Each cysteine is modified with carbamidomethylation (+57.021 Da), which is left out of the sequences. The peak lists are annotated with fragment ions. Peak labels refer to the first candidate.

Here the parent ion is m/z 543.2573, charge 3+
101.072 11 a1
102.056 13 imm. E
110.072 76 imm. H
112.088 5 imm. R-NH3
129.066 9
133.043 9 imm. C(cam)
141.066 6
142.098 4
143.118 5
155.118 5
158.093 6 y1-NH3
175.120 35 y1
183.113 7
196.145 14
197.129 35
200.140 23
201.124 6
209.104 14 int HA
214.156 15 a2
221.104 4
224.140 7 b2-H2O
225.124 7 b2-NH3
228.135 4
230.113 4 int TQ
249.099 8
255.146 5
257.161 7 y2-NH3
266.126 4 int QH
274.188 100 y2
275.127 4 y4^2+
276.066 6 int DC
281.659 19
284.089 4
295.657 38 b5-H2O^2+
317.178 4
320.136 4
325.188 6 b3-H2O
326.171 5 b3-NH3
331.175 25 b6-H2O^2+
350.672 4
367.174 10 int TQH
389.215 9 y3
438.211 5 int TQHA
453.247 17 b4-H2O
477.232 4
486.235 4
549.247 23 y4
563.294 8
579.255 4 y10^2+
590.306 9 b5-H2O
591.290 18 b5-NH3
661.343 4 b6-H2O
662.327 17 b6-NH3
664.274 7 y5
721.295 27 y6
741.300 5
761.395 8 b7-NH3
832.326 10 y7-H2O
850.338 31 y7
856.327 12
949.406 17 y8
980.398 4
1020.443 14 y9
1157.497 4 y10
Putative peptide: QLTQHAVEGDCDVR, probability 0.99
Molecular formula: C65H106N22O25S
Monoisotopic mass: 1626.7420 Da
Matched intensity: 75%
Cleavages seen: 10 of 13
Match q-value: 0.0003
Protein: Alpha-2-HS-glycoprotein (AHSG, A0A5F5Q0V8)
Location: 103-116
Protein's organism: Equus caballus
Measured neutral mass: 1626.750 Da
Order not fixed by the main ion series: Q1-Q4

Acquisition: Biological source: Equus caballus. Sample details: material: synovial fluid; extract: ProteoMiner depleted. Digestion of the proteins employed trypsin. The experiment used Q Exactive as its mass spectrometer.